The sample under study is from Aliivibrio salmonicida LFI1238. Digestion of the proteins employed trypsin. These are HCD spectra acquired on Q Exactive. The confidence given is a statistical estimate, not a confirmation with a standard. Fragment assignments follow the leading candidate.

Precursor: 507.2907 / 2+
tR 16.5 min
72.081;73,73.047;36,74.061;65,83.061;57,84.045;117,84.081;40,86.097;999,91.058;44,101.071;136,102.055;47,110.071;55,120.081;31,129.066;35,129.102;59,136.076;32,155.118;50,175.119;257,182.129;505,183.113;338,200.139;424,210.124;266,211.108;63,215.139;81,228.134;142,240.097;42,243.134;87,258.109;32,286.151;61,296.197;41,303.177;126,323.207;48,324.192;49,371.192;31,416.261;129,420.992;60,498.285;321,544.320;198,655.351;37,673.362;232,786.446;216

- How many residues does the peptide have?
  8 residues.

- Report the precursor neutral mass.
  M = (m/z − 1.00728) × 2 = 1012.567 Da.

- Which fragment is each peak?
  72.081 V immonium, 84.045 E-H2O immonium, 86.097 L/I immonium, 101.071 a1, 102.055 E immonium, 175.119 y1, 200.139 a2, 210.124 b2-H2O, 211.108 b2-NH3, 215.139 int(IE-CO), 228.134 b2, 240.097 int(EQ-H2O), 243.134 int(IE), 258.109 int(EQ), 286.151 y2-NH3, 303.177 y2, 323.207 b3-H2O, 324.192 b3-NH3, 371.192 int(IEQ), 416.261 y3, 498.285 prec-H2O++, 544.320 y4, 655.351 y5-H2O, 673.362 y5, 786.446 y6

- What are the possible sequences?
  QVIEQIQR - very high, 99%